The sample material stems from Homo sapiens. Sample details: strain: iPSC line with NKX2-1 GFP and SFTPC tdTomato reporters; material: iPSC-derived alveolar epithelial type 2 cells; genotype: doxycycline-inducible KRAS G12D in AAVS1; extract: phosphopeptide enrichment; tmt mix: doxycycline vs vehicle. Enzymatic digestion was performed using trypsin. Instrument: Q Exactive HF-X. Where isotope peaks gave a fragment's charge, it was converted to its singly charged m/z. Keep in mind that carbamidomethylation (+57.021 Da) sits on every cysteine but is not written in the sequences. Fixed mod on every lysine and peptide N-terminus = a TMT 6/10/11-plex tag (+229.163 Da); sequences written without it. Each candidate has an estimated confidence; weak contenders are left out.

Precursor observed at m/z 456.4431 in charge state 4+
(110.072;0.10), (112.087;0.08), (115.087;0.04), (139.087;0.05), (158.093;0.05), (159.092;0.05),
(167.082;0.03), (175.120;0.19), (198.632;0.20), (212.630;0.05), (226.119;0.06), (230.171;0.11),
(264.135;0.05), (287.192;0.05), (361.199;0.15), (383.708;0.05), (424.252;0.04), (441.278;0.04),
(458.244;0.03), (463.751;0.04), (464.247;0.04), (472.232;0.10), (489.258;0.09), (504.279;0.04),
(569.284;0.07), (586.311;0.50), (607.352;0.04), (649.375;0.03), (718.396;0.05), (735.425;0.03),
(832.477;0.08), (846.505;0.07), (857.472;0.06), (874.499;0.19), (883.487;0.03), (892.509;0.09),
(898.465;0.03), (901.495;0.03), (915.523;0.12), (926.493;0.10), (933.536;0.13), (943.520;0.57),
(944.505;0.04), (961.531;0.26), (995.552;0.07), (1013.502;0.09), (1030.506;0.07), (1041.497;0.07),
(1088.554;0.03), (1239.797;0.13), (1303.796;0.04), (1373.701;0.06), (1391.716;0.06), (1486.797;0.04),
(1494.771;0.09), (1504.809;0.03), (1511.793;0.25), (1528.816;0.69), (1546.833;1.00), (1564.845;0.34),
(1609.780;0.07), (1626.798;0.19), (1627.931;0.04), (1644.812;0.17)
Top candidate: GHS(ph)RS(ph)RS(ph)PQWR
Reliability: 0.98
Mods: phosphorylation on S3, phosphorylation on S5 and phosphorylation on S7
Chemical formula: C64[13C]4H111N25[15N]O27P3
Calculated monoisotopic mass: 1821.7429 Da
Matched intensity: 22%
Bond coverage: 6 of 10
Species: Homo sapiens
Measured neutral mass: 1821.743 Da
Order not shown by the fragments: S3-S7
Fragment ions: 110.072 [imm H], 112.087 [imm R-NH3], 158.093 [y1-NH3], 159.092 [imm W], 175.120 [y1], 212.630 [b2^2+], 230.171 [intact tag], 287.192 [b1], 361.199 [y2], 424.252 [b2], 472.232 [y3-NH3], 489.258 [y3], 569.284 [y4-NH3], 586.311 [y4], 649.375 [b4-H3PO4]